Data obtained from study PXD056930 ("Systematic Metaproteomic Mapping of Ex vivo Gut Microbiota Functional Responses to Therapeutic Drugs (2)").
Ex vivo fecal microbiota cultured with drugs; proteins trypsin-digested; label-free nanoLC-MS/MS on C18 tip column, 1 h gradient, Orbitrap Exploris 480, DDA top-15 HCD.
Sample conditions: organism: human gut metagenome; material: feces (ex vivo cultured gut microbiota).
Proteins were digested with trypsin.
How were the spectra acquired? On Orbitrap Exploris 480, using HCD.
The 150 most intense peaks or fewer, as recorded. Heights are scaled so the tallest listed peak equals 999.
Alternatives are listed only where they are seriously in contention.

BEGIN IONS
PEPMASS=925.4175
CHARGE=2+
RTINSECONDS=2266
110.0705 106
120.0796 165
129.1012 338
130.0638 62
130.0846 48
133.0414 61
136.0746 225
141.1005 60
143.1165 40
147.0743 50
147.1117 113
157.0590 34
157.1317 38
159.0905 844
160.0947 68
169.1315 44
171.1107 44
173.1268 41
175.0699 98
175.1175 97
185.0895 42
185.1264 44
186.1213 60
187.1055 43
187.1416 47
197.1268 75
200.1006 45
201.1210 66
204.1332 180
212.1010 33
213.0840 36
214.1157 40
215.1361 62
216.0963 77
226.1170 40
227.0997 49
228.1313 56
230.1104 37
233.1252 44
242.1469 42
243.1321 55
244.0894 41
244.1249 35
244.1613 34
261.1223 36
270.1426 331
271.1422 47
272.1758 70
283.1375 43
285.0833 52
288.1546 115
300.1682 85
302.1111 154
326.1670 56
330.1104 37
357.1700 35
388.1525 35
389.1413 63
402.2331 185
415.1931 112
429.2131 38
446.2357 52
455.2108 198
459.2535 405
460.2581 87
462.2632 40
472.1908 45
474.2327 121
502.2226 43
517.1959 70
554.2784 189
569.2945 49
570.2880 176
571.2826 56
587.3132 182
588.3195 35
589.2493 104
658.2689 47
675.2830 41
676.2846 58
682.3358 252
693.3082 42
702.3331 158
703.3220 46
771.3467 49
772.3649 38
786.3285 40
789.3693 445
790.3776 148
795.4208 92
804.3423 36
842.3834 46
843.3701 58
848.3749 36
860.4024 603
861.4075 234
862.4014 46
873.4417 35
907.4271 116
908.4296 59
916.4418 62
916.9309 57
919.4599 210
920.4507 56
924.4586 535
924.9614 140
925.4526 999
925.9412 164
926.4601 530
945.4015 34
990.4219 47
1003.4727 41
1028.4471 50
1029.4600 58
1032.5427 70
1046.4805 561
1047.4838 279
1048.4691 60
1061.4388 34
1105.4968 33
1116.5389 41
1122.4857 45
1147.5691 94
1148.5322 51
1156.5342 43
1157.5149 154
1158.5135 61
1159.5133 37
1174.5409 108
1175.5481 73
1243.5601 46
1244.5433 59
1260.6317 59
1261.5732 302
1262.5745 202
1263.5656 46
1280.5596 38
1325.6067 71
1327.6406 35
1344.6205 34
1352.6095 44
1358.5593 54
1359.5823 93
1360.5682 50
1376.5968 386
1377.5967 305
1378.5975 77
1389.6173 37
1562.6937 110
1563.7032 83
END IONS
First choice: SSLWDSQWASDQGPTGK
Conf.: firm
PTMs: none | Formula: C80H116N22O29 | Precursor mass error: -4.0 ppm | Bond coverage: 14 of 16 | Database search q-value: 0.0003 | Order not shown by the fragments: P14-T15
Marked peaks: 147.1117 (y1) | 204.1332 (y2) | 402.2331 (y4) | 459.2535 (y5) | 587.3132 (y6) | 702.3331 (y7) | 789.3693 (y8) | 860.4024 (y9) | 1046.4805 (y10) | 1174.5409 (y11) | 1261.5732 (y12) | 1376.5968 (y13) | 1562.6937 (y14) | 175.0699 (b2) | 288.1546 (b3) | 474.2327 (b4) | 589.2493 (b5) | 676.2846 (b6) | 804.3423 (b7) | 990.4219 (b8) | 129.1012 (y1-H2O) | 130.0846 (y1-NH3) | 186.1213 (y2-H2O) | 187.1055 (y2-NH3) | 569.2945 (y6-H2O) | 570.2880 (y6-NH3) | 842.3834 (y9-H2O) | 843.3701 (y9-NH3) | 1029.4600 (y10-NH3) | 1156.5342 (y11-H2O) | 1157.5149 (y11-NH3) | 1243.5601 (y12-H2O) | 1244.5433 (y12-NH3) | 1359.5823 (y13-NH3) | 157.0590 (b2-H2O) | 270.1426 (b3-H2O) | 786.3285 (b7-H2O) | 147.0743 (a2) | 446.2357 (a4) | 173.1268 (int SL-CO) | 201.1210 (int SL) | 216.0963 (int SQ) | 244.0894 (int DQ) | 272.1758 (int LW-CO) | 283.1375 (int QGP) | 300.1682 (int LW) | 302.1111 (int WD) | 389.1413 (int WDS) | 415.1931 (int LWD) | 502.2226 (int SLWD) | 159.0905 (imm W) | 160.0947 (imm W M+1) | 460.2581 (y5 M+1) | 588.3195 (y6 M+1) | 790.3776 (y8 M+1) | 861.4075 (y9 M+1) | 1047.4838 (y10 M+1) | 1158.5135 (y11-NH3 M+1) | 1159.5133 (y11-NH3 M+2) | 1175.5481 (y11 M+1) | 1262.5745 (y12 M+1) | 1377.5967 (y13 M+1) | 1378.5975 (y13 M+2) | 1563.7032 (y14 M+1)